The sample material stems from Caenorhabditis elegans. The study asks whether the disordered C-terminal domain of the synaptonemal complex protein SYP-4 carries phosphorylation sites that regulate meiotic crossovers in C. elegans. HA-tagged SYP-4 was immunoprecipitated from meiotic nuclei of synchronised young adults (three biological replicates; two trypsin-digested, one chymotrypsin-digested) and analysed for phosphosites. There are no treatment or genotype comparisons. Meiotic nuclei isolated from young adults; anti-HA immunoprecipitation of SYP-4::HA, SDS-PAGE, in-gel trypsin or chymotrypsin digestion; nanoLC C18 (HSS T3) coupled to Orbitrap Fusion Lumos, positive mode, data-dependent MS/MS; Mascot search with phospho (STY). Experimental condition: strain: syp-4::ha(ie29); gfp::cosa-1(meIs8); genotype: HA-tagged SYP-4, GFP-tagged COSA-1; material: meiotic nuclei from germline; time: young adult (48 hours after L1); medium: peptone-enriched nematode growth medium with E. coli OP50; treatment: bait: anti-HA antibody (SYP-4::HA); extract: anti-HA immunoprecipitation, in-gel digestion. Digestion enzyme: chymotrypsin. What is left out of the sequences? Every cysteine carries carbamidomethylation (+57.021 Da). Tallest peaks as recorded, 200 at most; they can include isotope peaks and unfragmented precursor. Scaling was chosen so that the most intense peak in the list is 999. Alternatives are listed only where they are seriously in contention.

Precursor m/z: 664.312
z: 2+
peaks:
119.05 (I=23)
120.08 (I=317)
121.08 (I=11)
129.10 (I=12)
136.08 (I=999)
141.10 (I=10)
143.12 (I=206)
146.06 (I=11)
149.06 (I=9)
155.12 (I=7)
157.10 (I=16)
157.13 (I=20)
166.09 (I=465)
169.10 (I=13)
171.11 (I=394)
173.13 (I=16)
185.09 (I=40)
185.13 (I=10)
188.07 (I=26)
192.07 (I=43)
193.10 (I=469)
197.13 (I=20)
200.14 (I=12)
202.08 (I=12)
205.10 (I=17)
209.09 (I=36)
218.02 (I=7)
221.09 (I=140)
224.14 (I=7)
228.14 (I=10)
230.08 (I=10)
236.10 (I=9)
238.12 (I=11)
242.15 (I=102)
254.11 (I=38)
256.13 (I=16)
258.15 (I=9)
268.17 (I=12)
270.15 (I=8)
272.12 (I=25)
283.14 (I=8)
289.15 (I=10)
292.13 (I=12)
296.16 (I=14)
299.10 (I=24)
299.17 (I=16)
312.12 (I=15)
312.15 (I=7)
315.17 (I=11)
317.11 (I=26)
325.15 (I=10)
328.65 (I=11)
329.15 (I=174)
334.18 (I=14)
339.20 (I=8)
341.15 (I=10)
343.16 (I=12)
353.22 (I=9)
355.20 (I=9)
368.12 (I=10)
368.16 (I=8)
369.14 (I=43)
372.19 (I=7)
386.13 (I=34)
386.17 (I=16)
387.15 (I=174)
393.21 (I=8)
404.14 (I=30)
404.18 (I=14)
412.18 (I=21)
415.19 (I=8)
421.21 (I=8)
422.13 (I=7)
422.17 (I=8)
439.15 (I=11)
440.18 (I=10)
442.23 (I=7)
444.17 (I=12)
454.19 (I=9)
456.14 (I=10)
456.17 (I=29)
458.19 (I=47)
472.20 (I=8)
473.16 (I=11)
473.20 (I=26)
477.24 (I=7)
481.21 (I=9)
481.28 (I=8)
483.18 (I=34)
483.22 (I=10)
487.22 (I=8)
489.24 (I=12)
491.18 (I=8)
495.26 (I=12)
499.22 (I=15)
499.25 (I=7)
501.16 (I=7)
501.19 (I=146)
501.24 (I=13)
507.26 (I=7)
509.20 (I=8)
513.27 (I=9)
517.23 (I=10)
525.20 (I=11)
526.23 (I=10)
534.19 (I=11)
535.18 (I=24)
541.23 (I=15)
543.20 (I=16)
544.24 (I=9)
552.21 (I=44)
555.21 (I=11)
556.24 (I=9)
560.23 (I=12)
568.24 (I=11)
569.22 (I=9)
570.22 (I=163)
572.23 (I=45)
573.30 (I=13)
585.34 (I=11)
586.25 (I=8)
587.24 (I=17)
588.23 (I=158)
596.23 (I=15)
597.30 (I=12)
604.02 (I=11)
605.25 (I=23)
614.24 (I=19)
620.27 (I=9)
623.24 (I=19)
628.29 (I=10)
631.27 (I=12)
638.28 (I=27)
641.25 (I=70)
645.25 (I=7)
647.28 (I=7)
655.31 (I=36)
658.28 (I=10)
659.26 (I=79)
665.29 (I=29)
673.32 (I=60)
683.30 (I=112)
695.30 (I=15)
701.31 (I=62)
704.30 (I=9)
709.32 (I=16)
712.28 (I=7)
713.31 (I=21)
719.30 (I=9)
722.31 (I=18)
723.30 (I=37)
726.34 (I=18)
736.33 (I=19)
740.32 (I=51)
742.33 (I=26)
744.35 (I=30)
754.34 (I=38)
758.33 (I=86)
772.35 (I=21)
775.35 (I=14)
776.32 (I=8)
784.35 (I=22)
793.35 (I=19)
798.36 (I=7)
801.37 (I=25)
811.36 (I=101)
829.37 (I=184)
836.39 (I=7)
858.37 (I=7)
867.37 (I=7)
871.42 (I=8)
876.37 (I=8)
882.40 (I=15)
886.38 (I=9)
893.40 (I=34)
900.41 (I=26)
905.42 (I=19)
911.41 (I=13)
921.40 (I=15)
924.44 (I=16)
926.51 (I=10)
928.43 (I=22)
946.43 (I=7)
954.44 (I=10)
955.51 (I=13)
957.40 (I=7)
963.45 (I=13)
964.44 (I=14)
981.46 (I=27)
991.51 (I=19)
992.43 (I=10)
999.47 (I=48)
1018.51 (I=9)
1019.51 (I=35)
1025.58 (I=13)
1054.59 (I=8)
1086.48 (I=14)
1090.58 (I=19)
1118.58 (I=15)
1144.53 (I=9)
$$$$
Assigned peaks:
| m/z | ion |
|---|---|
| 166.09 | y1 |
| 329.15 | y2 |
| 386.17 | y3 |
| 499.25 | y4 |
| 1086.48 | y10 |
| 171.11 | b2 |
| 242.15 | b3 |
| 339.20 | b4 |
| 513.27 | b6 |
| 628.29 | b7 |
| 742.33 | b8 |
| 829.37 | b9 |
| 999.47 | b11 |
| 368.16 | y3-H2O |
| 683.30 | y6-NH3 |
| 224.14 | b3-H2O |
| 495.26 | b6-H2O |
| 811.36 | b9-H2O |
| 924.44 | b10-H2O |
| 981.46 | b11-H2O |
| 1144.53 | b12-H2O |
| 143.12 | a2 |
| 801.37 | a9 |
| 655.31 | precursor-H2O^2+ |
| 141.10 | internal AP-CO |
| 157.10 | internal PS-CO |
| 169.10 | internal AP |
| 185.09 | internal PS |
| 193.10 | internal GY-CO |
| 202.08 | internal NS |
| 221.09 | internal GY |
| 230.08 | internal DN |
| 238.12 | internal APS-H2O |
| 254.11 | internal PSS-H2O |
| 256.13 | internal APS |
| 258.15 | internal SIG |
| 268.17 | internal VAP |
| 272.12 | internal PSS |
| 299.10 | internal SDN-H2O |
| 315.17 | internal NSI |
| 317.11 | internal SDN |
| 334.18 | internal IGY |
| 343.16 | internal APSS |
| 355.20 | internal VAPS |
| 372.19 | internal NSIG |
| 387.15 | internal PSSD |
| 404.14 | internal SSDN |
| 421.21 | internal SIGY |
| 501.19 | internal PSSDN |
| 588.23 | internal PSSDNS |
| 120.08 | imm F |
| 136.08 | imm Y |
| 121.08 | imm F M+1 |
Match: AVAPSSDNSIGYF (prob. 0.99)
Modifications: none | Formula: C59H86N14O21 | Calculated monoisotopic mass: 1326.6092 Da | Matched intensity: 64% | Bonds covered: 10 of 12 | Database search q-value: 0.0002 | From protein: ATP synthase F(0) complex subunit B1, mitochondrial (asb-1, Q20053) | Species: Caenorhabditis elegans | Cleavage: one end was not made by the enzyme